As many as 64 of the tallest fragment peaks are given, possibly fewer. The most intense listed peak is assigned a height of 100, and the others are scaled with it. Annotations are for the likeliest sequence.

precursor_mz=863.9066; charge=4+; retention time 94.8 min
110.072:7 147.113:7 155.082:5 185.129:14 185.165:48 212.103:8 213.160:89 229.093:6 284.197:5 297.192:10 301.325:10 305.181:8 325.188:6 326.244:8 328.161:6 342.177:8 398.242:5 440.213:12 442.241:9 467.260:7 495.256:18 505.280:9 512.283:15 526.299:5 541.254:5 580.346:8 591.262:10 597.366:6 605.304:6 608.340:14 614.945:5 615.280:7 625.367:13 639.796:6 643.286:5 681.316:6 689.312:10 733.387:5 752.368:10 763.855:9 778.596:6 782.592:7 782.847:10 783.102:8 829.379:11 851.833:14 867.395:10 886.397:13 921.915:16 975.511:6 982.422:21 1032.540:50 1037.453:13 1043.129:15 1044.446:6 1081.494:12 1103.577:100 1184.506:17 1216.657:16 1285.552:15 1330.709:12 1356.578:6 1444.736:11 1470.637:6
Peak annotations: 147.11 [y1]; 305.18 [y3]; 442.24 [y4]; 605.30 [y5]; 752.37 [y6]; 867.40 [y7]; 982.42 [y8]; 1081.49 [y9]; 541.25 [y9^2+]; 1184.51 [y10]; 1285.55 [y11]; 643.29 [y11^2+]; 1356.58 [y12]; 1470.64 [y13]; 1043.13 [y28^3+]; 782.59 [y28^4+]; 213.16 [b2]; 326.24 [b3]; 185.17 [a2]; 212.10 [internal PGG]; 325.19 [internal IPGG]; 440.21 [internal PGGID]; 110.07 [imm(H)]; 782.85 [y28^4+ isotope]; 783.10 [y28^4+ 2nd isotope]
Peptide call: LVIPGGIDTSTHFHQTFMNATCVDDFYHGTK
Reliability: good, 90%
Mods: none; Matched intensity: 42%; Bonds covered: 14 of 30; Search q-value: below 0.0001; From protein: Dihydropyrimidinase-related protein 5 (Dpysl5, Q9EQF6); Residues whose order the peaks leave open: L1-V2, P4-M18, G29-T30
Likely interfering peptide: LAVNNIAGIEEVNMIK [z=2] - 185.13 [b2]; 284.20 [b3]; 398.24 [b4]; 505.28 [y4]; 512.28 [b5]; 625.37 [b6]; 733.39 [y6]; 1032.54 [y9]; 1103.58 [y10]; 1216.66 [y11]; 1330.71 [y12]

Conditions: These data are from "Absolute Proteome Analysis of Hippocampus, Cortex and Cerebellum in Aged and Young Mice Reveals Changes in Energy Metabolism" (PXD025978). Source organism: Mus musculus. Sample details: strain: C57BL/10J; extract: SDS lysate, MED FASP LysC and trypsin digest. Digestion was done with trypsin. Instrument: Q Exactive HF, HCD.